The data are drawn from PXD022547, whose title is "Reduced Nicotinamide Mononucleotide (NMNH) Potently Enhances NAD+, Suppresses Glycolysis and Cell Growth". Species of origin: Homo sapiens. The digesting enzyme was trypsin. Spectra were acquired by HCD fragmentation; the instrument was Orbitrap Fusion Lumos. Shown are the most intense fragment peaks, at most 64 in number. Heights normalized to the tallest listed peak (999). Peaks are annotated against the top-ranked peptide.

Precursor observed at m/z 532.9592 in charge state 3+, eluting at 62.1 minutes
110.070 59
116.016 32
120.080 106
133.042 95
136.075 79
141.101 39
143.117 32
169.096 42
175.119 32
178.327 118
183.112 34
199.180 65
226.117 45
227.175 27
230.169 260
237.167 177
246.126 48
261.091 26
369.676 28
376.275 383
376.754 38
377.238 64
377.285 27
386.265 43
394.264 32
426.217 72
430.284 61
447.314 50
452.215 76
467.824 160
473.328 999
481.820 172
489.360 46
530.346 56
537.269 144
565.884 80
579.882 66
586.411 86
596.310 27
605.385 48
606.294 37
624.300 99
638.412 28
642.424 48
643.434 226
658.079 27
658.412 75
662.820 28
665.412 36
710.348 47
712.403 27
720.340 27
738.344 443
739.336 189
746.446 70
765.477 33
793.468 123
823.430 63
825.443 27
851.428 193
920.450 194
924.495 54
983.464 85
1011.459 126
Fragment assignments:
  376.275 y1 +K[TMT6plex]
  473.328 y2 +P
  237.167 y2++
  586.411 y3 +L
  746.446 y4 +C[Carbamidomethyl]
  377.238 b1 +[TMT6plex]-F
  537.269 b2 +C[Carbamidomethyl]
  624.300 b3 +S
  738.344 b4 +N
  851.428 b5 +L
  1011.459 b6 +C[Carbamidomethyl]
  606.294 b3-H2O
  596.310 a3
  710.348 a4
  823.430 a5
  983.464 a6
  120.080 imm(F)
  133.042 imm(C(cam))
  230.169 tag ion
Candidates, best first:
1) [TMT6plex]-FC[Carbamidomethyl]SNLC[Carbamidomethyl]LPK[TMT6plex] | almost certain
Modified residues: a TMT 6/10/11-plex tag on the N-terminus, carbamidomethylation on C2, carbamidomethylation on C6 and a TMT 6/10/11-plex tag on K9
Formula: C65[13C]8H119N15[15N]2O18S2
Calculated monoisotopic mass: 1595.8570 Da
Matched intensity: 55%
Backbone bonds with an ion: 8 of 8
Protein: Transcription initiation factor IIB (GTF2B, Q00403)
Residues: 218-226
Organism: Homo sapiens
Measured neutral mass: 1595.856 Da
Order not fixed by the main ion series: none